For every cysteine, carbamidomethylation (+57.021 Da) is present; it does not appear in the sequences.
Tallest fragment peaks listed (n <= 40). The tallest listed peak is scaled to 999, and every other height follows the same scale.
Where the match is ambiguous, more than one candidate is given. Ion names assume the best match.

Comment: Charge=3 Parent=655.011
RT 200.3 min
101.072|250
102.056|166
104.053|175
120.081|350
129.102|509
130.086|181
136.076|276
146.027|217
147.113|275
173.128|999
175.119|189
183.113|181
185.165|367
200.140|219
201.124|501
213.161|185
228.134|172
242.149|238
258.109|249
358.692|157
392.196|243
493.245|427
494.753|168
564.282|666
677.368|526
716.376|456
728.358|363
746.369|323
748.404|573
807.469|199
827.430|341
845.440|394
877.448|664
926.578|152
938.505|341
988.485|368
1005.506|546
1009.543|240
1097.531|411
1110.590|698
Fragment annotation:
a1 101.072
immonium E 102.056
immonium M 104.053
y1-H2O 129.102
y1-NH3 130.086
y1 147.113
internal SL-CO 173.128
internal SL-H2O 183.113
internal VI-CO 185.165
a2 200.140
internal SL 201.124
internal VI 213.161
b2 228.134
internal IQ 242.149
internal QE 258.109
y3 392.196
y4 493.245
y5 564.282
y6 677.368
b8-H2O 728.358
b8 746.369
y7 748.404
b9-H2O 827.430
b9 845.440
y8 877.448
y9-NH3 988.485
y9 1005.506
Leading candidate: QVSSLSSGVIQEALATNMK, probability 99%
PTMs: none; Theoretical neutral mass: 1962.0092 Da; Bonds covered: 11 of 18; Source protein: Microtubule-actin cross-linking factor 1, isoforms 1/2/3/4/5 (MACF1, Q9UPN3); Location: 4139-4157; Protein's organism: Homo sapiens; Residues the ladder does not order: Q1-V2, S3-G8, N17-M18

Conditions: The sample under study is from Homo sapiens. Recorded for this sample: strain: HCC1937; material: cells; extract: HLA class I bound peptides (immunoprecipitation); method: Q Exactive. Fragmented using HCD.